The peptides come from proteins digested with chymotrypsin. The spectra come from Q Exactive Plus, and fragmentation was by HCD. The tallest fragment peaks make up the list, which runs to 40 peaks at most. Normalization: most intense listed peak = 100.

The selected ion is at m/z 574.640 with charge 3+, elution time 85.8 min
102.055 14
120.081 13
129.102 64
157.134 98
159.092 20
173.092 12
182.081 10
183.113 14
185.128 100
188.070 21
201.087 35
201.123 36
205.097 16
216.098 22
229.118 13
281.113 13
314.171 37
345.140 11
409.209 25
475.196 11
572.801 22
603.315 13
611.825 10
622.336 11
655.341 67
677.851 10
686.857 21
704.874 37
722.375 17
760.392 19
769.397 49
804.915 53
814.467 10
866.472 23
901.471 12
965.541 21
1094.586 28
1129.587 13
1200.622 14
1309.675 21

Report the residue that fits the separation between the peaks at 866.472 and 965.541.
The observed gap, 99.069, agrees with the residue mass of valine (V), 99.068.

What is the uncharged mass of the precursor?
The calculation (m/z − 1.00728) × 3 returns 1720.898 Da.

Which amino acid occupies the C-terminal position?
Phenylalanine, written F.

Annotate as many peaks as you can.
- 281.11: y2
- 409.21: y3
- 866.47: y7
- 965.54: y8
- 1094.59: y9
- 611.83: y10(2+)
- 1309.68: y11
- 655.34: y11(2+)
- 704.87: y12(2+)
- 769.40: y13(2+)
- 804.92: y14(2+)
- 185.13: b2
- 314.17: b3
- 1200.62: b11
- 603.32: y10-NH3(2+)
- 760.39: y13-H2O(2+)
- 157.13: a2
- 173.09: AE-CO internal
- 183.11: VT-H2O internal
- 201.09: AE internal
- 201.12: VT internal
- 216.10: SQ internal
- 229.12: EV internal
- 345.14: SQE internal
- 102.06: imm(E)
- 120.08: imm(F)

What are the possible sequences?
1. IAEVSQEVTRSLKDF	0.99

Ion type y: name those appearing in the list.
y2, y3, y7, y8, y9, y10, y11, y12, y13 and y14.

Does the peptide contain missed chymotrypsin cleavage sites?
1 left uncut: after L12.

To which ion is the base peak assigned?
m/z 185.128 is labelled b2, which refers to the first 2 residues (IA), charge 1+.